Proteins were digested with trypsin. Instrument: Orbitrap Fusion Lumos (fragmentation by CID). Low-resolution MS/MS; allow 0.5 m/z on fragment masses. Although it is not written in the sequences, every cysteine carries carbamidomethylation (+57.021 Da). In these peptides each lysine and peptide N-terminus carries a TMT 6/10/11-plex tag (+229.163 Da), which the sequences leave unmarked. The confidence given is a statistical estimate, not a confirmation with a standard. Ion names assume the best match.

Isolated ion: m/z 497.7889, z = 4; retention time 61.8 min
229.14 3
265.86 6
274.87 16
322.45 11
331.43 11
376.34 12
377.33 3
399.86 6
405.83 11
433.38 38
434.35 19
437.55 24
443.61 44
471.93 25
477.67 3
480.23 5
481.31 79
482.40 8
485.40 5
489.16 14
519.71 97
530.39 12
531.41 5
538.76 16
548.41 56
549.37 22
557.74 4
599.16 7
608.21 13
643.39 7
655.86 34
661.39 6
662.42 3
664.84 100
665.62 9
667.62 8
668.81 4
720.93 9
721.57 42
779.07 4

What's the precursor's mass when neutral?
1987.126 Da, calculated as (m/z − 1.00728) × 4.

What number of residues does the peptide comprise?
Residues: 14.

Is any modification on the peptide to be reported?
No reportable modification.

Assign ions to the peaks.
{"664.84": "b10(2+)", "519.71": "b12(3+)", "481.31": "b11(3+)", "548.41": "y3", "443.61": "b10(3+)", "433.38": "y2", "274.87": "y3(2+)", "608.21": "b9(2+)", "530.39": "y3-H2O", "376.34": "y1", "331.43": "y4(2+)", "405.83": "b9(3+)", "720.93": "b11(2+)", "643.39": "y4-H2O", "661.39": "y4", "480.23": "b2", "377.33": "y1+i", "662.42": "y4+i"}

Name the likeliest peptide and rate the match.
HIPEAHQATLLDGK
ID confidence: 0.99
Competing matches: nothing close

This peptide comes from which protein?
Biorientation of chromosomes in cell division protein 1-like 1 (BOD1L1, Q8NFC6), residues 1365 to 1378.

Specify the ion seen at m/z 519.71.
The peak at m/z 519.71 comes from b12(3+), that is, the first 12 residues (HIPEAHQATLLD), charge 3+.

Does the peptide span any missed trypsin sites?
Missed cleavages: none.

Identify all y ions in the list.
y1, y2, y3 and y4.